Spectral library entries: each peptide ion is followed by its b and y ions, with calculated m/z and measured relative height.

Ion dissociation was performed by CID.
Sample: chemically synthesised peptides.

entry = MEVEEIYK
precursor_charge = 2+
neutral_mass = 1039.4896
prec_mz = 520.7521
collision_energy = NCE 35
MZ,Abundance %,assignment
261.090,33,b2
310.176,3,y2
360.159,7,b3
390.711,1,y6++
423.260,2,y3
489.201,2,b4
552.303,4,y4
618.244,1,b5
681.345,23,y5
731.328,3,b6
780.414,100,y6
894.391,2,b7
909.456,22,y7

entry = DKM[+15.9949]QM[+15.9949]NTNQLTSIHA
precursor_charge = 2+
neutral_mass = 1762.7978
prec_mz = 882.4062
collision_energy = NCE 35
MZ,Abundance %,assignment
340.198,4,y3
391.165,3,b3
427.230,19,y4
441.178,10,b7++
442.235,1,y8++
519.223,3,b4
528.278,25,y5
618.771,1,b10++
623.298,6,y11++
641.362,17,y6
666.259,4,b5
669.295,4,b11++
687.328,6,y12++
712.811,4,b12++
760.845,21,y13++
769.420,12,y7
780.302,8,b6
824.893,56,y14++
837.882,100,b14++
984.511,14,y9
995.392,6,b8
1098.554,25,y10
1123.451,8,b9
1236.535,12,b10
1245.589,11,y11
1337.582,11,b11
1373.648,7,y12
1424.615,4,b12
1520.683,14,y13
1537.698,25,b13

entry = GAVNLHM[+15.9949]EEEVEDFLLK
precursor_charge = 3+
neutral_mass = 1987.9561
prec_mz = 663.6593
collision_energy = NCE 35
MZ,Abundance %,assignment
228.134,3,b3
260.197,7,y2
342.177,2,b4
373.281,4,y3
432.247,10,y7++
434.703,6,b8++
455.261,4,b5
496.769,3,y8++
499.224,13,b9++
520.349,9,y4
561.290,3,y9++
563.745,84,b10++
592.320,5,b6
613.280,69,b11++
635.376,36,y5
677.801,14,b12++
699.329,3,y11++
735.314,13,b13++
739.356,2,b7
764.419,100,y6
767.858,15,y12++
808.849,13,b14++
824.400,19,y13++
863.487,48,y7
865.391,34,b15++
868.398,6,b8
881.422,87,y14++
921.933,33,b16++
930.956,37,y15++
992.530,28,y8
997.441,11,b9
1121.573,4,y9
1126.483,17,b10
1225.552,1,b11

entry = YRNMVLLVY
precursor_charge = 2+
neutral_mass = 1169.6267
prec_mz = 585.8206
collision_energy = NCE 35
MZ,Abundance %,assignment
182.081,4,y1
281.150,10,y2
394.234,3,y3
445.749,19,b7++
495.284,100,b8++
507.318,4,y4
664.324,6,b5
777.408,8,b6
890.492,26,b7
989.560,15,b8